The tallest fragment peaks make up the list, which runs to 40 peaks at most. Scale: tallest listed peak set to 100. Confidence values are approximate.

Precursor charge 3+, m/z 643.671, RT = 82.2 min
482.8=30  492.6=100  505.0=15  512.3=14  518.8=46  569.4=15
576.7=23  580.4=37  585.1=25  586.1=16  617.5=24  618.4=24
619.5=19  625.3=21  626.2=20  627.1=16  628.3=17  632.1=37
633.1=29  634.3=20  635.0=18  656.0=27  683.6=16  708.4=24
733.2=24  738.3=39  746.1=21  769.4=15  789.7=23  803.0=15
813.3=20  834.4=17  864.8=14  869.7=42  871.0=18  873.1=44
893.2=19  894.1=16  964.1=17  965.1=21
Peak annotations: y4 at 505.0; y6 at 746.1; y7 at 893.2; y8 at 964.1; y13 2+ at 708.4; y16 2+ at 873.1; b6 at 585.1; b7 at 656.0; b11 2+ at 518.8; b16 2+ at 834.4
First choice: ALEEAAAPLVAFLQNEDK
How sure: confident, 99%
Formula: C86H137N21O29
Backbone bonds with an ion: 9 of 17
Neutral mass: 1927.991 Da
Order taken from the database: A1-L2, E3-A5, P8-V10, L13-Q14, N15-E16, D17-K18

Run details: Enzymatic digestion was performed using trypsin. MS2 fragmentation method: CID. Fragments were measured at unit resolution, so match them within 0.5 m/z.